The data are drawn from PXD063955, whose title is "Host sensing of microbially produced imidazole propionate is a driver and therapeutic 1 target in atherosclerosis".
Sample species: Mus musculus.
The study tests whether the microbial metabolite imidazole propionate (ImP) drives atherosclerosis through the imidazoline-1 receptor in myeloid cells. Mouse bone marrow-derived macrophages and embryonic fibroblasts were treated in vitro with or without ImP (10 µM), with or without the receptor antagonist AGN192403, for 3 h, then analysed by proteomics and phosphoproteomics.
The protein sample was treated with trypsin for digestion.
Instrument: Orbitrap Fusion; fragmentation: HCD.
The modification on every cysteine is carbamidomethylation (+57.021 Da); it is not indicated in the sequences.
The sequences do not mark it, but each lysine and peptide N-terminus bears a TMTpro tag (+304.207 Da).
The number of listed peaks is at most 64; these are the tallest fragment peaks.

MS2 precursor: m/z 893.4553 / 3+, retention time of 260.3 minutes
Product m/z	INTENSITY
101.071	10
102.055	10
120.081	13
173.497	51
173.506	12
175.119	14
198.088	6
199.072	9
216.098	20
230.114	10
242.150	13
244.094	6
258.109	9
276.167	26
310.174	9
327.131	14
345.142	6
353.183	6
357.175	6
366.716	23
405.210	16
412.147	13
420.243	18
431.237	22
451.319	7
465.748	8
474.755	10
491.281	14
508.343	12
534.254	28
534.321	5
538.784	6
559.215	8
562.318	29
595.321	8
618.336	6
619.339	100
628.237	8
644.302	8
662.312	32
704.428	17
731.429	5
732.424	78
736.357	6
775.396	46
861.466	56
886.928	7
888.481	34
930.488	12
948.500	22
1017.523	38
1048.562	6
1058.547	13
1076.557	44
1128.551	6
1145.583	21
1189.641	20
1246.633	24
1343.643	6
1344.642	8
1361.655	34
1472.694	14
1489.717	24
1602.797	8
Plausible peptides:
1. DAAGLESQLQDTQELLQEETR	high, 99%
Mods: only the fixed ones
Elemental formula: C105[13C]7H185N29[15N]2O44
Mass error: +2.7 ppm
Explained intensity: 79%
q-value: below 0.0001
Precursor neutral mass: 2677.344 Da
Order not fixed by the main ion series: none
Ions assigned: 619.339 is b(4), 732.424 is b(5), 861.466 is b(6), 775.396 is y(6), 1076.557 is b(8), 1017.523 is y(8), 888.481 is y(7), 1361.655 is y(11), 662.312 is y(5), 562.318 is b(3), 534.254 is y(4), 276.167 is y(2), 1489.717 is y(12), 1246.633 is y(10), 948.500 is b(7), 1145.583 is y(9), 1189.641 is b(9), 216.098 is int. SQ, 420.243 is b(1), 704.428 is a(5), 405.210 is y(3), 491.281 is b(2), 175.119 is y(1), 327.131 is int. ESQ-18, 1472.694 is y(12)-17, 242.150 is int. QL, 1058.547 is b(8)-18, 930.488 is b(7)-18, 101.071 is imm Q, 102.055 is imm E, 230.114 is int. TQ, 258.109 is int. QE, 644.302 is y(5)-18, 1602.797 is y(13), 1344.642 is y(11)-17, 345.142 is int. ESQ, 1128.551 is y(9)-17, 198.088 is int. SQ-18, 244.094 is int. QD, 1343.643 is y(11)-18, 357.175 is int. LQD, 1048.562 is a(8), 736.357 is y(12)-18(2+), 534.321 is a(3)